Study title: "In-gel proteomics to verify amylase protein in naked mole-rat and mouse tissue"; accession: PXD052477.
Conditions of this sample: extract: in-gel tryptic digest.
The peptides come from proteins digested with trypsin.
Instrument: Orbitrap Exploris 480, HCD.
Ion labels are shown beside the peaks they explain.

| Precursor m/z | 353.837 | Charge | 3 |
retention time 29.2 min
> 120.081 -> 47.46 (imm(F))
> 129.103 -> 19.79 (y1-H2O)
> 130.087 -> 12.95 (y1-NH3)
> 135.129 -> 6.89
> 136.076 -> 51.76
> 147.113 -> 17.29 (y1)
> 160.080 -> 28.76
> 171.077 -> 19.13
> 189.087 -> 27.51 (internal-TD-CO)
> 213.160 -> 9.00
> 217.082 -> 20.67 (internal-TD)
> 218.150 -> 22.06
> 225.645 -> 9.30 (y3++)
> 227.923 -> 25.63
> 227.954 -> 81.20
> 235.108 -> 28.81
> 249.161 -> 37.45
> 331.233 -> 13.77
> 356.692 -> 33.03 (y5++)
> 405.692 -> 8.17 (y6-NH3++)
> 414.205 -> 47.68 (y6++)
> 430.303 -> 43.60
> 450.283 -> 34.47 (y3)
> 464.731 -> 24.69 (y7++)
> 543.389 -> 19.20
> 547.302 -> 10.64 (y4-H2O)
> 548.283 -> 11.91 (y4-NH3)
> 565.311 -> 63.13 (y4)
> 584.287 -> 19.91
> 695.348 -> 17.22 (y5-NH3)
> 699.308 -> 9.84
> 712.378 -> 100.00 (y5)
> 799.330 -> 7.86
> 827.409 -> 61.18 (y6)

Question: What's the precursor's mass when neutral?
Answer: Using (m/z − 1.00728) × 3, the mass is 1058.489 Da.

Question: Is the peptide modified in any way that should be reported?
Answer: No.

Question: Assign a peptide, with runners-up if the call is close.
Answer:
1. MTDFDRFK	firm, 99%

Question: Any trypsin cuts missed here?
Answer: Yes, 1: after R6.